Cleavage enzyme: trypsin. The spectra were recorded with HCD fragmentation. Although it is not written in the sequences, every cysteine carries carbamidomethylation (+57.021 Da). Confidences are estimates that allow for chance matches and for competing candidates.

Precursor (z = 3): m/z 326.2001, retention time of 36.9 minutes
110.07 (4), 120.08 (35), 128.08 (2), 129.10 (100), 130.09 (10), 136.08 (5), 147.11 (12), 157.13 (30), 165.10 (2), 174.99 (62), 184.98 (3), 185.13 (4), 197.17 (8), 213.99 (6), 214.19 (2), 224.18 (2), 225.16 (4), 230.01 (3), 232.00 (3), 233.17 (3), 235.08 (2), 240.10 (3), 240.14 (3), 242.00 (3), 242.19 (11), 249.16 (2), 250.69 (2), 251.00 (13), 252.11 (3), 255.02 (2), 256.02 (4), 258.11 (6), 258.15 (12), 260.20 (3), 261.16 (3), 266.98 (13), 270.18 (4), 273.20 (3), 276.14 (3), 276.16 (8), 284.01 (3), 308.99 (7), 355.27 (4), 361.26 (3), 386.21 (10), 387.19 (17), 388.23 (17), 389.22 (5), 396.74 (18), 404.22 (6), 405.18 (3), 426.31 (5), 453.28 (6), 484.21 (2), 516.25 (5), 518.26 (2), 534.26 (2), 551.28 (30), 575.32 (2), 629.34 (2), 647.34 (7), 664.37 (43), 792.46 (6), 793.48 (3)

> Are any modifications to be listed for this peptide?
No, there is none to report.

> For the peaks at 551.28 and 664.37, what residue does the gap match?
The residue matching the gap of 113.09 is leucine or isoleucine (L/I), residue mass 113.08.

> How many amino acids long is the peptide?
8 residues.

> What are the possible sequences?
ALKIFQEK
Confidence in the match: near certain

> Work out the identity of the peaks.
147.11: y1, 404.22: y3, 551.28: y4, 664.37: y5, 792.46: y6, 396.74: y6²⁺, 453.28: y7²⁺, 185.13: b2, 426.31: b4, 129.10: y1-H2O, 130.09: y1-NH3, 258.15: y2-H2O, 386.21: y3-H2O, 387.19: y3-NH3, 534.26: y4-NH3, 647.34: y5-NH3, 388.23: y6-NH3²⁺, 157.13: a2, 214.19: int(LK-CO), 233.17: int(IF-CO), 240.10: int(QE-H2O), 242.19: int(LK), 258.11: int(QE), 261.16: int(IF), 276.14: int(FQ), 355.27: int(LKI), 389.22: int(IFQ), 405.18: int(FQE), 518.26: int(IFQE), 120.08: F immonium

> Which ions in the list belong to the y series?
y1, y3, y4, y5, y6 and y7.

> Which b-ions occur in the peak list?
b2 and b4.

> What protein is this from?
Tryptophan 5-hydroxylase 1 (TPH1, P17752), residues 34 to 41.

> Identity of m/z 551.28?
For m/z 551.28, the assignment is y4: the last 4 residues (FQEK), charge 1+.